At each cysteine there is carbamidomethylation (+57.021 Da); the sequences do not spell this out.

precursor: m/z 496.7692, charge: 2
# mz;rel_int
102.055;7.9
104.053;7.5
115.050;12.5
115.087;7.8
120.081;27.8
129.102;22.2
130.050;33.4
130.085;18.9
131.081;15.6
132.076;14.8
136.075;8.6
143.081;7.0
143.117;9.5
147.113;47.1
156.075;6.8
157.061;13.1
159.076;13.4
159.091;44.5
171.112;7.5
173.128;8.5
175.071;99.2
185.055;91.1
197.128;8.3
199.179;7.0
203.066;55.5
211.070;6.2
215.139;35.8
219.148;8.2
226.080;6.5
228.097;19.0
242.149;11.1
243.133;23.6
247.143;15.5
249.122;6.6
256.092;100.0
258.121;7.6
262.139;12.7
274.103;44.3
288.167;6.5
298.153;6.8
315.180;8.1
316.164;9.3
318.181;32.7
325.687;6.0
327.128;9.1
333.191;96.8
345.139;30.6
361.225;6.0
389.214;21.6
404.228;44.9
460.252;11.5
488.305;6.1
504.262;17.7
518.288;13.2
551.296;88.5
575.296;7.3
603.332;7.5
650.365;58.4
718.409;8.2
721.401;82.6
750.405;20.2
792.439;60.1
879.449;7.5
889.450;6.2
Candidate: LEFVLEDK
Match probability: 0.90
Close rivals: nothing close
Mods: none
Chemical formula: C46H73N9O15
Monoisotopic mass: 991.5226 Da
Precursor error: +1.2 ppm
Intensity explained: 16%
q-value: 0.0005
Observed mass: 991.524 Da
Order not shown by the fragments: L5-E6
Fragment annotation: 147.113 [y1+] | 262.139 [y2+] | 504.262 [y4+] | 603.332 [y5+] | 750.405 [y6+] | 879.449 [y7+] | 243.133 [b2+] | 129.102 [y1-H2O+] | 130.085 [y1-NH3+] | 215.139 [a2+] | 102.055 [imm. E] | 120.081 [imm. F]
Likely also present: DSAAVFAWK (2+, m/z 497.75): 203.066 [b2+] | 274.103 [b3+] | 333.191 [y2+] | 345.139 [b4+] | 404.228 [y3+] | 551.296 [y4+] | 650.365 [y5+] | 721.401 [y6+] | 792.439 [y7+]

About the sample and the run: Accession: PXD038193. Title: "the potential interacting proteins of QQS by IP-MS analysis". Sample from Arabidopsis thaliana. The enzyme used for digestion was trypsin. Peptides were fragmented with HCD and the spectra were recorded on LTQ.